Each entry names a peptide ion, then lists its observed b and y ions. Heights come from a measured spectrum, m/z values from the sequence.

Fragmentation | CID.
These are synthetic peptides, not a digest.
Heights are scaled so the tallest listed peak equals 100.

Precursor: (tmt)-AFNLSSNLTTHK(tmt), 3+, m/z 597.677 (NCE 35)
#1 m/z=257.171 y=39 id=y2(2+)
#2 m/z=301.207 y=3 id=b1
#3 m/z=307.695 y=29 id=y3(2+)
#4 m/z=358.219 y=19 id=y4(2+)
#5 m/z=376.276 y=89 id=y1
#6 m/z=414.761 y=11 id=y5(2+)
#7 m/z=448.276 y=6 id=b2
#8 m/z=471.782 y=11 id=y6(2+)
#9 m/z=513.335 y=100 id=y2
#10 m/z=515.298 y=13 id=y7(2+)
#11 m/z=558.814 y=8 id=y8(2+)
#12 m/z=562.319 y=34 id=b3
#13 m/z=614.382 y=74 id=y3
#14 m/z=615.356 y=26 id=y9(2+)
#15 m/z=672.378 y=5 id=y10(2+)
#16 m/z=675.403 y=32 id=b4
#17 m/z=708.378 y=18 id=b11(2+)
#18 m/z=715.430 y=76 id=y4
#19 m/z=745.912 y=8 id=y11(2+)
#20 m/z=762.435 y=31 id=b5
#21 m/z=828.514 y=8 id=y5
#22 m/z=849.467 y=15 id=b6
#23 m/z=942.557 y=3 id=y6
#24 m/z=963.510 y=50 id=b7
#25 m/z=1029.589 y=2 id=y7
#26 m/z=1076.594 y=21 id=b8
#27 m/z=1116.621 y=2 id=y8
#28 m/z=1177.641 y=11 id=b9
#29 m/z=1278.689 y=8 id=b10

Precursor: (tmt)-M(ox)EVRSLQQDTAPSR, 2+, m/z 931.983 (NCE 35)
#1 m/z=531.289 y=100 id=y5
#2 m/z=679.363 y=17 id=y12(2+)
#3 m/z=902.433 y=17 id=y8
#4 m/z=1332.678 y=67 id=b9

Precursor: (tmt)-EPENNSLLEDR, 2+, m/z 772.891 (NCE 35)
#1 m/z=290.146 y=14 id=y2
#2 m/z=323.182 y=1 id=y5(2+)
#3 m/z=359.213 y=53 id=b1
#4 m/z=419.188 y=2 id=y3
#5 m/z=456.266 y=2 id=b2
#6 m/z=532.273 y=4 id=y4
#7 m/z=585.308 y=13 id=b3
#8 m/z=593.789 y=5 id=y10(2+)
#9 m/z=645.357 y=4 id=y5
#10 m/z=699.351 y=7 id=b4
#11 m/z=732.389 y=6 id=y6
#12 m/z=813.394 y=7 id=b5
#13 m/z=846.432 y=6 id=y7
#14 m/z=900.426 y=8 id=b6
#15 m/z=960.474 y=20 id=y8
#16 m/z=1013.510 y=14 id=b7
#17 m/z=1089.517 y=2 id=y9
#18 m/z=1126.594 y=12 id=b8
#19 m/z=1186.570 y=100 id=y10
#20 m/z=1255.637 y=25 id=b9
#21 m/z=1370.664 y=33 id=b10

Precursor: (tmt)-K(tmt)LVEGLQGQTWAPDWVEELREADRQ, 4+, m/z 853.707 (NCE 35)
#1 m/z=294.218 y=5 id=b1(2+)
#2 m/z=303.178 y=14 id=y2
#3 m/z=350.760 y=14 id=b2(2+)
#4 m/z=400.294 y=23 id=b3(2+)
#5 m/z=444.238 y=8 id=y7(2+)
#6 m/z=464.815 y=15 id=b4(2+)
#7 m/z=489.242 y=5 id=y4
#8 m/z=493.326 y=21 id=b5(2+)
#9 m/z=508.760 y=3 id=y8(2+)
#10 m/z=549.868 y=23 id=b6(2+)
#11 m/z=573.281 y=1 id=y9(2+)
#12 m/z=587.428 y=8 id=b1
#13 m/z=613.897 y=47 id=b7(2+)
#14 m/z=618.284 y=4 id=y5
#15 m/z=633.971 y=1 id=y15(3+)
#16 m/z=642.408 y=42 id=b8(2+)
#17 m/z=667.654 y=3 id=y16(3+)
#18 m/z=700.512 y=8 id=b2
#19 m/z=706.437 y=63 id=b9(2+)
#20 m/z=715.855 y=55 id=y11(2+)
#21 m/z=756.961 y=32 id=b10(2+)
#22 m/z=772.033 y=3 id=y19(3+)
#23 m/z=773.368 y=7 id=y12(2+)
#24 m/z=774.385 y=4 id=y6
#25 m/z=799.581 y=12 id=b3
#26 m/z=821.895 y=100 id=y13(2+)
#27 m/z=828.735 y=3 id=y21(3+)
#28 m/z=857.413 y=11 id=y14(2+)
#29 m/z=871.749 y=3 id=y22(3+)
#30 m/z=885.519 y=25 id=b12(2+)
#31 m/z=887.469 y=12 id=y7
#32 m/z=928.623 y=18 id=b4
#33 m/z=932.181 y=1 id=b20(3+)
#34 m/z=934.046 y=1 id=b13(2+)
#35 m/z=942.467 y=4 id=y24(3+)
#36 m/z=950.453 y=32 id=y15(2+)
#37 m/z=975.195 y=4 id=b21(3+)
#38 m/z=985.645 y=12 id=b5
#39 m/z=991.559 y=10 id=b14(2+)
#40 m/z=998.875 y=3 id=b22(3+)
#41 m/z=1000.977 y=73 id=y16(2+)
#42 m/z=1016.512 y=3 id=y8
#43 m/z=1065.006 y=5 id=y17(2+)
#44 m/z=1089.250 y=3 id=b24(3+)
#45 m/z=1093.517 y=92 id=y18(2+)
#46 m/z=1098.729 y=21 id=b6
#47 m/z=1157.546 y=12 id=y19(2+)
#48 m/z=1198.654 y=4 id=b17(2+)
#49 m/z=1214.088 y=3 id=y20(2+)
#50 m/z=1226.787 y=11 id=b7
#51 m/z=1242.599 y=18 id=y21(2+)
#52 m/z=1244.623 y=3 id=y10
#53 m/z=1283.809 y=5 id=b8
#54 m/z=1307.120 y=11 id=y22(2+)
#55 m/z=1356.654 y=3 id=y23(2+)
#56 m/z=1411.867 y=8 id=b9
#57 m/z=1413.196 y=7 id=y24(2+)
#58 m/z=1430.702 y=4 id=y11
#59 m/z=1512.915 y=1 id=b10
#60 m/z=1698.994 y=3 id=b11
#61 m/z=1770.031 y=1 id=b12

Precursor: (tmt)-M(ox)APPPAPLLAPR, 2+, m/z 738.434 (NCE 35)
#1 m/z=272.172 y=1 id=y2
#2 m/z=343.209 y=2 id=y3
#3 m/z=377.206 y=19 id=b1
#4 m/z=448.243 y=24 id=b2
#5 m/z=456.293 y=1 id=y4
#6 m/z=466.290 y=2 id=y9(2+)
#7 m/z=514.816 y=8 id=y10(2+)
#8 m/z=545.295 y=2 id=b3
#9 m/z=666.430 y=5 id=y6
#10 m/z=810.438 y=6 id=b6
#11 m/z=834.520 y=5 id=y8
#12 m/z=931.572 y=13 id=y9
#13 m/z=1020.575 y=2 id=b8
#14 m/z=1028.625 y=100 id=y10
#15 m/z=1099.662 y=23 id=y11
#16 m/z=1133.659 y=2 id=b9
#17 m/z=1204.696 y=4 id=b10

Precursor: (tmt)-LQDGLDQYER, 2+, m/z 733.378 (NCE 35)
#1 m/z=343.254 y=9 id=b1
#2 m/z=467.225 y=2 id=y3
#3 m/z=471.313 y=9 id=b2
#4 m/z=586.340 y=100 id=b3
#5 m/z=595.283 y=69 id=y4
#6 m/z=643.361 y=4 id=b4
#7 m/z=710.310 y=5 id=y5
#8 m/z=756.445 y=7 id=b5
#9 m/z=823.394 y=1 id=y6
#10 m/z=871.472 y=72 id=b6
#11 m/z=880.416 y=90 id=y7
#12 m/z=995.443 y=8 id=y8
#13 m/z=999.531 y=11 id=b7
#14 m/z=1123.501 y=7 id=y9
#15 m/z=1162.594 y=6 id=b8
#16 m/z=1291.637 y=14 id=b9

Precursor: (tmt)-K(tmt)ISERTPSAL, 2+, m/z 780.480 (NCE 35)
#1 m/z=387.224 y=11 id=y4
#2 m/z=488.271 y=7 id=y5
#3 m/z=536.848 y=38 id=b5(2+)
#4 m/z=587.428 y=73 id=b1
#5 m/z=635.898 y=4 id=b7(2+)
#6 m/z=644.373 y=55 id=y6
#7 m/z=679.414 y=34 id=b8(2+)
#8 m/z=700.512 y=52 id=b2
#9 m/z=714.932 y=100 id=b9(2+)
#10 m/z=773.415 y=5 id=y7
#11 m/z=787.544 y=7 id=b3
#12 m/z=860.447 y=25 id=y8
#13 m/z=916.587 y=50 id=b4
#14 m/z=973.531 y=43 id=y9
#15 m/z=1072.688 y=7 id=b5
#16 m/z=1173.736 y=5 id=b6
#17 m/z=1357.820 y=2 id=b8